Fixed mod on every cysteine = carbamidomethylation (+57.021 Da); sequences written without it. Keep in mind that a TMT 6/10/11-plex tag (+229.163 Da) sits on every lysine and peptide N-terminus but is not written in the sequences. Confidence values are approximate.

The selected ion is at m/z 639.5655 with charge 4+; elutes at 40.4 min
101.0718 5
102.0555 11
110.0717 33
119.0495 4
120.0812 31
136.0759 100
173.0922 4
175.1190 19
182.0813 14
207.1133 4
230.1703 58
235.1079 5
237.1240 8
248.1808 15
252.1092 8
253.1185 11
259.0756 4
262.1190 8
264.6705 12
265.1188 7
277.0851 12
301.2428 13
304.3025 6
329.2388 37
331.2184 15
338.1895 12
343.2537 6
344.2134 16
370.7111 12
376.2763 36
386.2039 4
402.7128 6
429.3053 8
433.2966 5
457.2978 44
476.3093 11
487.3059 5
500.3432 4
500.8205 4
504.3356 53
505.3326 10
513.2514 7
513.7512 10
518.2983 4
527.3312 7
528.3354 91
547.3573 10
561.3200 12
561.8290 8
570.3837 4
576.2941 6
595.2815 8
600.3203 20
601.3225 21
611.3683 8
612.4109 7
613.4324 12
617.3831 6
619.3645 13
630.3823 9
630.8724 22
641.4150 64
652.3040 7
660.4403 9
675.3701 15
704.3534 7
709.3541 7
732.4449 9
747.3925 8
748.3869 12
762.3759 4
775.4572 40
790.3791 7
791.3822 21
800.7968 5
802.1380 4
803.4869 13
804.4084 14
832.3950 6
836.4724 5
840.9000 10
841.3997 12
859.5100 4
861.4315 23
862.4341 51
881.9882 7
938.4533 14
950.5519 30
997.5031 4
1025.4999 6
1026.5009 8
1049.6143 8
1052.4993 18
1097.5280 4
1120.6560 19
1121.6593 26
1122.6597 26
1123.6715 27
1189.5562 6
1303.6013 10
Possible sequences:
- NLAM(ox)EATYINHNFSQQCLR [0.99]
Modifications: oxidation on M4
Chemical formula: C106[13C]4H172N31[15N]O34S2
Monoisotopic mass: 2554.2260 Da
Error: +2.7 ppm
Bond coverage: 15 of 18
Neutral mass: 2554.233 Da
Peak annotations:
y1 175.1190
y4 576.2941
y5 704.3534
y6 791.3822
y7 938.4533
y8 1052.4993
y9 1189.5562
y9^2+ 595.2815
y10 1303.6013
y10^2+ 652.3040
y12^2+ 790.3791
y13^2+ 840.9000
b1 344.2134
b2 457.2978
b3 528.3354
b4 675.3701
b5 804.4084
y13-NH3^2+ 832.3950
b4-CH4SO 611.3683
a2 429.3053
a3 500.3432
imm(Q) 101.0718
imm(E) 102.0555
imm(H) 110.0717
imm(F) 120.0812
imm(Y) 136.0759
whole tag 230.1703
y13^2+ 13C 841.3997
Probably co-isolated: VFALDQK, charge 2, m/z 639.90; its peaks: y1 376.2763, b2 476.3093, y2 504.3356, y3 619.3645, y4 732.4449, b5 775.4572, y5 803.4869, y6 950.5519

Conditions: The sample material stems from Rattus norvegicus. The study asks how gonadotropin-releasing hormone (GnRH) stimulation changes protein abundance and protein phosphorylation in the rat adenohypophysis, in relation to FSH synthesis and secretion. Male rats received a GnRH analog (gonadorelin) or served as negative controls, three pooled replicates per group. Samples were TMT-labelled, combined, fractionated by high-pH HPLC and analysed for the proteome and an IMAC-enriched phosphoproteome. Proteins were proteolysed with trypsin. Spectra were acquired by HCD fragmentation; the instrument was Q Exactive HF.